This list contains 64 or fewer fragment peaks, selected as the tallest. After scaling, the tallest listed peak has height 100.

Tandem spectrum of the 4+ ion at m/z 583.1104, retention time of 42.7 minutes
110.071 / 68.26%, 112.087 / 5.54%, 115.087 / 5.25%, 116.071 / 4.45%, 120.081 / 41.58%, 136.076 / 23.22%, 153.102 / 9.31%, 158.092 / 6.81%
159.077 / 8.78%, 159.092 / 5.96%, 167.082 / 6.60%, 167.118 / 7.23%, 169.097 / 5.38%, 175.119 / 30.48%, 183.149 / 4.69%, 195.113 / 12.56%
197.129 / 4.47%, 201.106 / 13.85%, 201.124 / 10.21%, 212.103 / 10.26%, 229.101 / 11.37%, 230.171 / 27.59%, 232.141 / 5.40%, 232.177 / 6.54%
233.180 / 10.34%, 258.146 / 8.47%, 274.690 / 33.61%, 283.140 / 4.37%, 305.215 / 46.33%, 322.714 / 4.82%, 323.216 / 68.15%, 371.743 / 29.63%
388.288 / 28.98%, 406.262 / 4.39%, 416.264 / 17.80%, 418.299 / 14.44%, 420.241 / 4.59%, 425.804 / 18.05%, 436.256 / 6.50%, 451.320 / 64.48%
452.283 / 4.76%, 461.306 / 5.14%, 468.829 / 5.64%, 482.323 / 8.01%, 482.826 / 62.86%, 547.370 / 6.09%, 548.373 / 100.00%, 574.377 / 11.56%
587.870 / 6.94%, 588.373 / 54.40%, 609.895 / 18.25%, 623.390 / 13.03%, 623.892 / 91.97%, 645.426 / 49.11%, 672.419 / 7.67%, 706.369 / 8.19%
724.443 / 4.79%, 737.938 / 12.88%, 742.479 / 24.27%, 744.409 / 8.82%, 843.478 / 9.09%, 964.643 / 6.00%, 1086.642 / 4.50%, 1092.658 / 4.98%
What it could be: {"[+304.2071]-LK[+304.2071]NPNAPMLPPPK[+304.2071]": "99%"}
PTMs: a TMTpro tag on the N-terminus, a TMTpro tag on K2 and a TMTpro tag on K13
Monoisotopic mass: 2328.4173 Da
Cleavages seen: 11 of 12
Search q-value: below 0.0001
Protein: U2 snRNP-associated SURP motif-containing protein (U2SURP, O15042)
Measured neutral mass: 2328.412 Da
Residues whose order the peaks leave open: P4-N5
Fragment matches:
167.118: internal PP-CO
169.097: internal AP
195.113: internal PP
201.106: internal PM-CO
212.103: internal NP
229.101: internal PM
274.690: y2(2+)
283.140: internal PNA
305.215: cleaved tag
323.216: y3(2+)
371.743: y4(2+)
418.299: b1
425.804: b2(2+)
451.320: y1
482.826: b3(2+)
548.373: y2
588.373: b5(2+)
623.892: b6(2+)
645.426: y3
672.419: b7(2+)
737.938: b8(2+)
742.479: y4
964.643: b3

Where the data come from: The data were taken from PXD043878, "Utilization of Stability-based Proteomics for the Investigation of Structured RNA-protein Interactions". The sample was taken from Homo sapiens. Experimental condition: strain: LNCaP; material: nuclear lysate. The digestion used trypsin. Run on Orbitrap Exploris 480, fragmented with HCD.